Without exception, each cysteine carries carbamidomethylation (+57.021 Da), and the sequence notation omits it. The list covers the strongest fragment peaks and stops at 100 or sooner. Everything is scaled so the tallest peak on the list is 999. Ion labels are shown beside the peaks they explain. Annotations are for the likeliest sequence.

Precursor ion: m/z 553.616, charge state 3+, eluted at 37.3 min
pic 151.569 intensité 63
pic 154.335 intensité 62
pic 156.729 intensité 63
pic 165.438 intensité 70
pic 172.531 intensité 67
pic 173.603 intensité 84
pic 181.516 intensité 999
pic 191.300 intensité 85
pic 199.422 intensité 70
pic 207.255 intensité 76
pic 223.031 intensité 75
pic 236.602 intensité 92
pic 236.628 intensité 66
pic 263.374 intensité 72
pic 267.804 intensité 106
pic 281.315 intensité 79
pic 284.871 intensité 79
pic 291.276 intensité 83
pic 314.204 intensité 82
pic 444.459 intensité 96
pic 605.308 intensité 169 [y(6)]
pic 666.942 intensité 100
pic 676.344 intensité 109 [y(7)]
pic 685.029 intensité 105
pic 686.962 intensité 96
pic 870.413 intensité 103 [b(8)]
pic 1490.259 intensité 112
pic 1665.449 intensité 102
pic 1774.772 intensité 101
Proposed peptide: YLAGHNDVLAGALCGK, probability 0.60; else something unlisted, probability 0.40
Precursor neutral mass: 1657.826 Da

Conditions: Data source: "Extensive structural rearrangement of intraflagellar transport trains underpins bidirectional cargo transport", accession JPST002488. Biological source: Chlamydomonas reinhardtii. Proteolytic enzyme: trypsin. Instrument: Orbitrap Eclipse.